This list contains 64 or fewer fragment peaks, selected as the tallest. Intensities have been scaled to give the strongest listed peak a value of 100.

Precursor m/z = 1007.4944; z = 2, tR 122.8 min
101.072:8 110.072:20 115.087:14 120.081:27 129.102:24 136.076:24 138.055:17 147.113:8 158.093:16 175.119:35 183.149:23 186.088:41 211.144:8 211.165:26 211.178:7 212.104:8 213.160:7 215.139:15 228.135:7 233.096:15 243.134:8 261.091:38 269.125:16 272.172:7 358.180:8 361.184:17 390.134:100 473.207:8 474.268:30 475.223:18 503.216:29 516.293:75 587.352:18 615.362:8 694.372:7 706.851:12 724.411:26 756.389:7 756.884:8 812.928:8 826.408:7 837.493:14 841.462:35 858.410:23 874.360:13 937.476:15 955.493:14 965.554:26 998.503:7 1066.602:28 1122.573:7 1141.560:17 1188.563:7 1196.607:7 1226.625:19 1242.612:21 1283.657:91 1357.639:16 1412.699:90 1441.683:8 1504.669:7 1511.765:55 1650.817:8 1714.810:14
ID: MEEIVEGC[Carbamidomethyl]TGALHILARD
Est. probability: 99%
Other candidates: none
Molecular formula: C84H140N24O29S2
Theoretical neutral mass: 2012.9659 Da
Explained intensity: 52%
Bonds covered: 13 of 17
Stretches of unproven order: M1-E2, G10-A11, A16-D18
Fragment matches: 110.072 is immonium H | 213.160 is int. IV | 215.139 is int. EI-CO | 233.096 is a2 | 243.134 is int. EI | 261.091 is b2 | 361.184 is y3 | 390.134 is b3 | 474.268 is y4 | 475.223 is a4 | 503.216 is b4 | 587.352 is y5 | 706.851 is y13^2 | 724.411 is y6 | 756.389 is y14^2 | 756.884 is y14^2+i | 812.928 is y15^2 | 837.493 is y7 | 965.554 is y9 | 1066.602 is y10 | 1226.625 is y11 | 1283.657 is y12 | 1412.699 is y13 | 1511.765 is y14

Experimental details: Organism(s): Homo sapiens. Sample details: material: stimulated saliva; extract: LysC and trypsin digest; method: nano-LC C18 reversed phase, Q Exactive HF, top12 DDA HCD. Precursor fragmentation: HCD.